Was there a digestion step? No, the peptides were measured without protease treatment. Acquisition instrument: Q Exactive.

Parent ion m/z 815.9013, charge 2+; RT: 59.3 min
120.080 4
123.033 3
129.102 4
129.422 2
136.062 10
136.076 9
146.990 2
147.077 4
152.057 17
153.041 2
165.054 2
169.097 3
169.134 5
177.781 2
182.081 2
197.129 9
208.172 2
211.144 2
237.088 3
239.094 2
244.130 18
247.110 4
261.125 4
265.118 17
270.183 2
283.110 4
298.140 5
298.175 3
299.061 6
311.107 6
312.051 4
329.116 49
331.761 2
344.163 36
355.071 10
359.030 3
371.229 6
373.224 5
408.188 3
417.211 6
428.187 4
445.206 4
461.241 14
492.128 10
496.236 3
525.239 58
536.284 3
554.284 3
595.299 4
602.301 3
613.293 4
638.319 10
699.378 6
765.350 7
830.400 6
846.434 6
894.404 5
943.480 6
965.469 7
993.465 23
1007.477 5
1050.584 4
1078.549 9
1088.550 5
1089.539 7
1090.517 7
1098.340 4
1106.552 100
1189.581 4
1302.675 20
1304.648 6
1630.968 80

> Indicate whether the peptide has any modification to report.
The answer is yes: oxidation on M12.

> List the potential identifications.
1. YPFKNDEVLPVM(+15.99)Y (very strong)

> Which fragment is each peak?
120.080 is immonium F, 136.076 is immonium Y, 169.134 is PV-CO internal, 182.081 is y1, 197.129 is PV internal, 211.144 is LP internal, 247.110 is VM(+15.99) internal, 261.125 is b2, 265.118 is y2-CH4SO, 311.107 is y2-H2O, 329.116 is y2, 344.163 is PVM(+15.99) internal, 373.224 is PFK internal, 408.188 is b3, 428.187 is y3, 461.241 is y4-CH4SO, 525.239 is y4, 536.284 is b4, 602.301 is b10^2+, 638.319 is y5, 765.350 is b6, 894.404 is b7, 965.469 is a8, 993.465 is b8, 1078.549 is a9, 1088.550 is b9-H2O, 1089.539 is b9-NH3, 1106.552 is b9, 1302.675 is b11

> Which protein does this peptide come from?
Smad nuclear-interacting protein 1 (SNIP1, Q8TAD8), residues 262 to 274.

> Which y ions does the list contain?
y1, y2, y3, y4 and y5.

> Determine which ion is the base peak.
m/z 1106.552: b9, the first 9 residues (YPFKNDEVL), charge 1+.

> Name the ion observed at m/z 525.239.
m/z 525.239 is labelled y4, which refers to the last 4 residues (PVMY), charge 1+.